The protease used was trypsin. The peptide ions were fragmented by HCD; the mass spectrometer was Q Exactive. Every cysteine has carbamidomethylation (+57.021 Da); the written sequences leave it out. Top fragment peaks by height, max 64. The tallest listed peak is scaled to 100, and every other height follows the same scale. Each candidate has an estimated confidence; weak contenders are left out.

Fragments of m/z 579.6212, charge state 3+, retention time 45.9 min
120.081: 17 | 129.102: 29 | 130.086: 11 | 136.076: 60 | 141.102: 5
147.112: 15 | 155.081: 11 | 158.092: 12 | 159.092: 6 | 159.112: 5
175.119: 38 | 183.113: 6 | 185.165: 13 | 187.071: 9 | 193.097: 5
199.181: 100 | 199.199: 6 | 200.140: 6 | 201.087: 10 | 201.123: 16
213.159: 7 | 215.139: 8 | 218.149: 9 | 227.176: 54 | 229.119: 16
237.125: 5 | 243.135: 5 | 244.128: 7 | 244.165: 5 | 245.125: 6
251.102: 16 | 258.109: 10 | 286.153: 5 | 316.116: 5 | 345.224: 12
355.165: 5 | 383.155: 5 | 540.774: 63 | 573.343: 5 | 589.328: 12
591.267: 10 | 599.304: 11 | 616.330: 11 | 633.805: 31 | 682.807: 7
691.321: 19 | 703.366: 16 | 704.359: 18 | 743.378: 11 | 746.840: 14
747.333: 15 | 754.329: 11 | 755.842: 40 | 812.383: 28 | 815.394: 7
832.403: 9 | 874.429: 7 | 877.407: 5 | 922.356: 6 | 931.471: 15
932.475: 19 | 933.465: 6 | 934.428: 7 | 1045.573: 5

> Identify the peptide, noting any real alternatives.
ILEDAN[Deamidated]GYRDEVVSR
Match confidence: confident, 98%

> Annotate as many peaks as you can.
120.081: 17 [unassigned] | 129.102: 29 [unassigned] | 130.086: 11 [unassigned] | 136.076: 60 [Y immonium] | 141.102: 5 [unassigned]
147.112: 15 [unassigned] | 155.081: 11 [unassigned] | 158.092: 12 [y1-NH3] | 159.092: 6 [unassigned] | 159.112: 5 [unassigned]
175.119: 38 [y1] | 183.113: 6 [unassigned] | 185.165: 13 [unassigned] | 187.071: 9 [internal-DA] | 193.097: 5 [unassigned]
199.181: 100 [a2] | 199.199: 6 [unassigned] | 200.140: 6 [unassigned] | 201.087: 10 [unassigned] | 201.123: 16 [internal-EV-CO]
213.159: 7 [unassigned] | 215.139: 8 [internal-LE-CO] | 218.149: 9 [unassigned] | 227.176: 54 [b2] | 229.119: 16 [internal-EV]
237.125: 5 [unassigned] | 243.135: 5 [internal-LE] | 244.128: 7 [unassigned] | 244.165: 5 [unassigned] | 245.125: 6 [y2-NH3]
251.102: 16 [unassigned] | 258.109: 10 [unassigned] | 286.153: 5 [unassigned] | 316.116: 5 [internal-EDA] | 345.224: 12 [unassigned]
355.165: 5 [unassigned] | 383.155: 5 [unassigned] | 540.774: 63 [y9++] | 573.343: 5 [unassigned] | 589.328: 12 [y5]
591.267: 10 [unassigned] | 599.304: 11 [unassigned] | 616.330: 11 [unassigned] | 633.805: 31 [y11++] | 682.807: 7 [y12-NH3++]
691.321: 19 [y12++] | 703.366: 16 [unassigned] | 704.359: 18 [y6] | 743.378: 11 [unassigned] | 746.840: 14 [y13-H2O++]
747.333: 15 [y13-NH3++] | 754.329: 11 [unassigned] | 755.842: 40 [y13++] | 812.383: 28 [y14++] | 815.394: 7 [unassigned]
832.403: 9 [unassigned] | 874.429: 7 [unassigned] | 877.407: 5 [unassigned] | 922.356: 6 [unassigned] | 931.471: 15 [unassigned]
932.475: 19 [unassigned] | 933.465: 6 [unassigned] | 934.428: 7 [unassigned] | 1045.573: 5 [unassigned]

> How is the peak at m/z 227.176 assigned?
At m/z 227.176 the ion is b2, which denotes the first 2 residues (IL), charge 1+.

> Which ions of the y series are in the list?
y1, y5, y6, y9, y11, y12, y13 and y14.